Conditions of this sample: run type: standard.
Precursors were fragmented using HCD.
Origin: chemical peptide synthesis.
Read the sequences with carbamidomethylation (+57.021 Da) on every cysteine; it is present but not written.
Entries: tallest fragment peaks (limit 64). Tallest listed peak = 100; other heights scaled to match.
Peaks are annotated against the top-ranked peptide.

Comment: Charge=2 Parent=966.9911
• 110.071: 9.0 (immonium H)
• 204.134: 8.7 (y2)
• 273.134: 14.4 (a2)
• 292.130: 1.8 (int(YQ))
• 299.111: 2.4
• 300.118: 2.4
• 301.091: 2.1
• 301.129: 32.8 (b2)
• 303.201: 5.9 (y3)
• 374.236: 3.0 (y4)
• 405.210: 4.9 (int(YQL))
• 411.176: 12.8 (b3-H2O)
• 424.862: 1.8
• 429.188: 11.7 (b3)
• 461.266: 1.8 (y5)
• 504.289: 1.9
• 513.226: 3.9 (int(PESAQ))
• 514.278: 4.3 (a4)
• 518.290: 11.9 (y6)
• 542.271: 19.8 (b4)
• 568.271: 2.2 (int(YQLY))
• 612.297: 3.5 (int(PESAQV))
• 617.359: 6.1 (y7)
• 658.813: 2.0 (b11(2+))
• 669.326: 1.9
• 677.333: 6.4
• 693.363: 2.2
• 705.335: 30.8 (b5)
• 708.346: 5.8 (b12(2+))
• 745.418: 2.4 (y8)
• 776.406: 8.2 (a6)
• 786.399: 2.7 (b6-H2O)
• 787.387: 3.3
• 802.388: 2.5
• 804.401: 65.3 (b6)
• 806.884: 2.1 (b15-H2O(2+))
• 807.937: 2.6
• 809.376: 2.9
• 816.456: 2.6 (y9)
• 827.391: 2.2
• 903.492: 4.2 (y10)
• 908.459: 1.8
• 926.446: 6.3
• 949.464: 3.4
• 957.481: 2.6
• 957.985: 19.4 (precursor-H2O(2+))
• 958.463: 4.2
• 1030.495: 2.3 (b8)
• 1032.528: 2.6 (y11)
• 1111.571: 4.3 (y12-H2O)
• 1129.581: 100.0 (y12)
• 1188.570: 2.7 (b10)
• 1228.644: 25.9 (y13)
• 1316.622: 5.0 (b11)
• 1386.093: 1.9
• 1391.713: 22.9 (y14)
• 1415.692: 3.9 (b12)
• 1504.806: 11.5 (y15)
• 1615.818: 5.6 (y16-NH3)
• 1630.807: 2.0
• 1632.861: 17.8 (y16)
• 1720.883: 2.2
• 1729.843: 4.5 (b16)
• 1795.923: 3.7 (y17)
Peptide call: HYQLYVPESAQVGSAVGK
Conf.: secure, 99%
Modified residues: none
Elemental formula: C87H133N23O27
Monoisotopic mass: 1931.9741 Da
Precursor error: -3.4 ppm
Share of listed intensity explained: 90%
Bonds covered: 16 of 17
Observed mass: 1931.968 Da
Residues the ladder does not order: G17-K18